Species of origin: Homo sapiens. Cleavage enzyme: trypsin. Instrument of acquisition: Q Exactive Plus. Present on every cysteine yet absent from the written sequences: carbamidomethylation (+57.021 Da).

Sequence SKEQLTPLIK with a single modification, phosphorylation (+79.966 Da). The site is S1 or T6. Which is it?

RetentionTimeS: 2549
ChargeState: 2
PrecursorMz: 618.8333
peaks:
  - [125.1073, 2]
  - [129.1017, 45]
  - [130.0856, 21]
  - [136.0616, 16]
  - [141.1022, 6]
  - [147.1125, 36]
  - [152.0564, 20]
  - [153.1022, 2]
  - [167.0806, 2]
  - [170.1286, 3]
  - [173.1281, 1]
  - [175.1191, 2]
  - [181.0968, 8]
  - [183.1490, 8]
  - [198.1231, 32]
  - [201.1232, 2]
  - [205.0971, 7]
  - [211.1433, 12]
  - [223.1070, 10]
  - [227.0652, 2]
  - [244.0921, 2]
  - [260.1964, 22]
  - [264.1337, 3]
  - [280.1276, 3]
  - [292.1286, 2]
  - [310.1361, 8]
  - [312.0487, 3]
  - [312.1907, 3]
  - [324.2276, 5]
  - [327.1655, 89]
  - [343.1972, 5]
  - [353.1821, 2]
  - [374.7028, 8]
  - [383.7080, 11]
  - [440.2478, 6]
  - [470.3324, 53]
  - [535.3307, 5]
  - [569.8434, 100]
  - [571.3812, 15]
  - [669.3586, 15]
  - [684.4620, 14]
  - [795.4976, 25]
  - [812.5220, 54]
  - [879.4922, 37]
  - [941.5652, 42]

The modification must be on S1, not on T6, to fit y5 at 571.3812, y7 at 812.5220 and y8 at 941.5652. Result: site S1, S[Phospho]KEQLTPLIK.

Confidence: very strong
Assigned peaks: precursor-98^2 at 569.8434 | b3-98 at 327.1655 | y7 at 812.5220 | y4 at 470.3324 | y1-18 at 129.1017 | y8 at 941.5652 | b8-98 at 879.4922 | y1 at 147.1125 | b2-98 at 198.1231 | y7-17 at 795.4976 | y2 at 260.1964 | y1-17 at 130.0856 | y5 at 571.3812 | b6-98 at 669.3586 | y6 at 684.4620 | int. PL at 211.1433 | b7-98^2 at 383.7080 | int. PL-28 at 183.1490 | b8-98^2 at 440.2478 | int. PLI at 324.2276 | y9^2 at 535.3307 | int. QLT at 343.1972 | int. LTP at 312.1907